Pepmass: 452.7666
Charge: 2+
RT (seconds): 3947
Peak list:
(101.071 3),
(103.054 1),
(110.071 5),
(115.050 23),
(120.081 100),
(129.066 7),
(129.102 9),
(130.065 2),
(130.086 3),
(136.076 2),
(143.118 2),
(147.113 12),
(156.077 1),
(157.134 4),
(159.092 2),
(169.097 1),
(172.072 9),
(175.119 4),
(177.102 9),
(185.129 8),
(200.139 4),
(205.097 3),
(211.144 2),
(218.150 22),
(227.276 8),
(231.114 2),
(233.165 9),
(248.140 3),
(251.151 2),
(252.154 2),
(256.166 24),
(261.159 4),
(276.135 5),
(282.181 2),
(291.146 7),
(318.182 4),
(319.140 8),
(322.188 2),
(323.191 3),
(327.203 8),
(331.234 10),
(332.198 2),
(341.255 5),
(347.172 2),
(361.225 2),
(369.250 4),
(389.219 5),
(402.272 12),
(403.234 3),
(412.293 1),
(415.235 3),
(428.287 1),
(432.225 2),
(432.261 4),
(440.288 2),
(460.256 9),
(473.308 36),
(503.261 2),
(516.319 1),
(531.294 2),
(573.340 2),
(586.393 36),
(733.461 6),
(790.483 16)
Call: [Carbamyl]-AGFLAAIAK (85%)
Error: +0.9 ppm
Measured neutral mass: 903.519 Da
Peak labels: {"b1": 115.050, "Imm-F": 120.081, "y1-H2O": 129.102, "y1-NH3": 130.086, "y1": 147.113, "int. LA-CO": 157.134, "b2": 172.072, "int. GF-CO": 177.102, "int. LA": 185.129, "y2-H2O": 200.139, "int. GF": 205.097, "y2": 218.150, "int. FL-CO": 233.165, "int. LAA": 256.166, "int. FL": 261.159, "a3": 291.146, "int. GFL": 318.182, "b3": 319.140, "int. AAIA": 327.203, "y3": 331.234, "int. FLA": 332.198, "int. LAAI": 369.250, "int. GFLA": 389.219, "y4": 402.272, "int. FLAA": 403.234, "b4": 432.225, "y5": 473.308, "b5": 503.261, "y6": 586.393, "y7": 733.461, "y8": 790.483}

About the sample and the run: Cleavage enzyme: trypsin. The fragments were produced by HCD.